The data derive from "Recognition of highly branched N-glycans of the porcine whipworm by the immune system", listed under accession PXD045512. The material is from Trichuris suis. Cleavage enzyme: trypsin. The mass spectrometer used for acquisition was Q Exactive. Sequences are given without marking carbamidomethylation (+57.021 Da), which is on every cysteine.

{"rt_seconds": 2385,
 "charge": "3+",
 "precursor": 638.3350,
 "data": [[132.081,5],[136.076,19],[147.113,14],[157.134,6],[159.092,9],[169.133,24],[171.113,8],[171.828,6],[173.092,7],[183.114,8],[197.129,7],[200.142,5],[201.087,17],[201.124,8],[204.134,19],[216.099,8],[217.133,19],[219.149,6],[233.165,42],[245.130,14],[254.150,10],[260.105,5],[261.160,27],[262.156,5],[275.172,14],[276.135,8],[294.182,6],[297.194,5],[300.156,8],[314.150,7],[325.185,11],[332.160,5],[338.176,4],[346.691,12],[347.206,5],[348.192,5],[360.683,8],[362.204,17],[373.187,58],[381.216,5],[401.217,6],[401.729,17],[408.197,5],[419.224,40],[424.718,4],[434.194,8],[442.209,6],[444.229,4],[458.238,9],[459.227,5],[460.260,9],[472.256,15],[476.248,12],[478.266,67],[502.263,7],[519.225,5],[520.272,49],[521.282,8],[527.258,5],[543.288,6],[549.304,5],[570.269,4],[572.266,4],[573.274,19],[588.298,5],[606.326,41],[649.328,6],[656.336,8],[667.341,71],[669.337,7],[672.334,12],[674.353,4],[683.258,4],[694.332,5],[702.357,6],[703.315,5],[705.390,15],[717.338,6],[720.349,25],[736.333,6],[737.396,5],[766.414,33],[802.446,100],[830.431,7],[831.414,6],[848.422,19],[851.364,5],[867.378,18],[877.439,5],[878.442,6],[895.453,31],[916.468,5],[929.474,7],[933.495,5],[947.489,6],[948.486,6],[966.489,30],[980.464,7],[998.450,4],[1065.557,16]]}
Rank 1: FLSQPFQVAEVFTGSAGK (almost certain)
Modifications: none
Molecular formula: C89H133N21O26
Share of listed intensity explained: 45%
Bond coverage: 14 of 17
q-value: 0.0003
Neutral mass: 1911.983 Da
Order not shown by the fragments: F1-L2, P5-Q7
Peak labels:
667.341 y7
373.187 int. QPF
520.272 y6
233.165 a2
419.224 y5
766.414 y8
895.453 y9
966.489 y10
261.160 b2
848.422 b7
204.134 y2
362.204 y4
1065.557 y11
472.256 int. PFQV
147.113 y1
275.172 y3
672.334 int. PFQVAE
476.248 b4
458.238 b4-H2O
300.156 int. VAE
216.099 int. GSA
502.263 y6-H2O
173.092 y4-NH3^2
702.357 b6-H2O
948.486 y10-H2O
947.489 b8
543.288 int. PFQVA
649.328 y7-H2O
401.217 y5-H2O
348.192 b3
459.227 b4-NH3
877.439 y9-H2O